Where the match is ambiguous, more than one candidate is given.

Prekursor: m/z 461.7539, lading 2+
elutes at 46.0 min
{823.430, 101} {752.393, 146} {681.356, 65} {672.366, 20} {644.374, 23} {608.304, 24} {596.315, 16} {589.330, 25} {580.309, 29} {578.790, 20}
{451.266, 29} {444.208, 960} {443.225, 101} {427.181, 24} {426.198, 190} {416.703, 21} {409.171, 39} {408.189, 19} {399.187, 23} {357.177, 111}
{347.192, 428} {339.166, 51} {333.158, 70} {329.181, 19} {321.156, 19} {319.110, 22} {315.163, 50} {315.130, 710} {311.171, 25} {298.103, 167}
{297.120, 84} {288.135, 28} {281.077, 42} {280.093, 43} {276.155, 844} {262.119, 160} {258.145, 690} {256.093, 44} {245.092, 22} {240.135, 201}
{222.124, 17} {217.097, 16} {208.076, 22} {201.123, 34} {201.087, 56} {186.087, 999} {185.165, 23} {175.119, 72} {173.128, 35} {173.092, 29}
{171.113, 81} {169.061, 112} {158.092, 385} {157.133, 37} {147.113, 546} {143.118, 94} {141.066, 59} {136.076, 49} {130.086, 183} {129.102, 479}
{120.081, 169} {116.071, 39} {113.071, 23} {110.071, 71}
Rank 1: VAATELYR, strong, 90%
Modifications: none; Chemical formula: C41H67N11O13; Monoisotopic mass: 921.4920 Da; Precursor mass error: +1.4 ppm; Matched intensity: 11%; Bonds covered: 6 of 7; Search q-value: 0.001; Precursor neutral mass: 921.493 Da
Peak assignments: 175.12 = y_1, 451.27 = y_3, 580.31 = y_4, 681.36 = y_5, 752.39 = y_6, 823.43 = y_7, 171.11 = b_2, 158.09 = y_1-NH3, 321.16 = y_2-NH3, 143.12 = a_2, 136.08 = immonium Y

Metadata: Enzyme used for proteolysis: trypsin. Precursors were fragmented using HCD; instrument: Orbitrap Exploris 480.